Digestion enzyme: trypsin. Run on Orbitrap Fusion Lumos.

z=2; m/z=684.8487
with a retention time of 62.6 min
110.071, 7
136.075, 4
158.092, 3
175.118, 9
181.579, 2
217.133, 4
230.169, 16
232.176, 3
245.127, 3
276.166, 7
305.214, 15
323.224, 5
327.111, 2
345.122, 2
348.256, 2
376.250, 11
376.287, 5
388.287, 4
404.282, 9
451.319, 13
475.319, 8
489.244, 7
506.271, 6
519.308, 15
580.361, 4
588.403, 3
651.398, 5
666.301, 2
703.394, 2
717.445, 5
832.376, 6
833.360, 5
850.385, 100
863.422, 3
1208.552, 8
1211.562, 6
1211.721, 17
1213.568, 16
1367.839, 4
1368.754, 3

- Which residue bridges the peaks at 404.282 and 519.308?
  The residue mass of aspartate (D) is 115.027, which matches the gap of 115.026.

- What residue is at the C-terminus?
  Arginine, symbol R.

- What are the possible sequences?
  (tmtpro)-VDPSC(cam)PFSR - 0.99

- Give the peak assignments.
  y1-NH3+ at 158.092; y1+ at 175.118; y2-NH3+ at 245.127; cleaved tag at 305.214; internal PSC(cam)-H2O at 327.111; internal PSC(cam) at 345.122; a1+ at 376.287; b1+ at 404.282; y4-NH3+ at 489.244; y4+ at 506.271; b2+ at 519.308; y5+ at 666.301; b4+ at 703.394; y7-H2O+ at 832.376; y7-NH3+ at 833.360; y7+ at 850.385; b5+ at 863.422

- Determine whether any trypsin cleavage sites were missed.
  There are none.

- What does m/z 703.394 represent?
  m/z 703.394 = b4+; the first 4 residues (VDPS), charge 1+.

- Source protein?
  Protein mono-ADP-ribosyltransferase PARP3 (Parp3, Q3ULW8), residues 46 to 54.